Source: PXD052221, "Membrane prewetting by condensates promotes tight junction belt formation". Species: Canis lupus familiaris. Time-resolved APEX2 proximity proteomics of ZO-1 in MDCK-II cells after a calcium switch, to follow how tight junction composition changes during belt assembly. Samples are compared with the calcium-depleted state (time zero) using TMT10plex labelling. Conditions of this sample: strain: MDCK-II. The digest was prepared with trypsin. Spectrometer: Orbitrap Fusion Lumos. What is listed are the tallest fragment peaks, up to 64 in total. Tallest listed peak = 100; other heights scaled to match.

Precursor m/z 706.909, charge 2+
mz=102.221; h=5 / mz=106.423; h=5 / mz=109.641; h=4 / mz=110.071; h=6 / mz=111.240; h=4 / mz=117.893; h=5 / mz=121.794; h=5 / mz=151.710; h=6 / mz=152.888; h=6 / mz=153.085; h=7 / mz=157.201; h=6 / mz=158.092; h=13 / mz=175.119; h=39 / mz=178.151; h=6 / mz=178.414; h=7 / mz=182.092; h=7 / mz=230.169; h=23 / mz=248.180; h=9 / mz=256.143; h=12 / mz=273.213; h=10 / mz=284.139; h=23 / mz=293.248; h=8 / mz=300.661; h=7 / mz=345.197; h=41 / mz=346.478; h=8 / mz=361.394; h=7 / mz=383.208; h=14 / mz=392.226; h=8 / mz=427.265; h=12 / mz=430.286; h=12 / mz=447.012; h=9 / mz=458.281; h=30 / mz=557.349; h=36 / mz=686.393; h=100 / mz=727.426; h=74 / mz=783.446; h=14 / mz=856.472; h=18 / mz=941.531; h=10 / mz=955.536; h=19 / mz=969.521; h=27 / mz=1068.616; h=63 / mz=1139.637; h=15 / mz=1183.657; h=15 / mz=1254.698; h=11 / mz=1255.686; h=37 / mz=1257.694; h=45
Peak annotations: {"158.092": "y1-NH3", "175.119": "y1", "230.169": "intact tag", "256.143": "PW-CO internal", "284.139": "PW internal", "345.197": "b1", "383.208": "PWV internal", "427.265": "y4-NH3", "430.286": "a2", "458.281": "b2", "557.349": "b3", "686.393": "b4", "727.426": "y6", "783.446": "b5", "856.472": "y7", "941.531": "a6", "955.536": "y8", "969.521": "b6", "1068.616": "y9", "1139.637": "b8"}
Proposed peptides:
- [TMT6plex]-DLVEPWVAVR (0.99)
Mods: a TMT 6/10/11-plex tag on the N-terminus
Intensity explained: 70%
Backbone bonds with an ion: 8 of 9
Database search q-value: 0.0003
Source protein: Ephrin type-B receptor 4 (EPHB4, A0A8C0PK64)
Position in protein: 451-460
Protein's organism: Canis lupus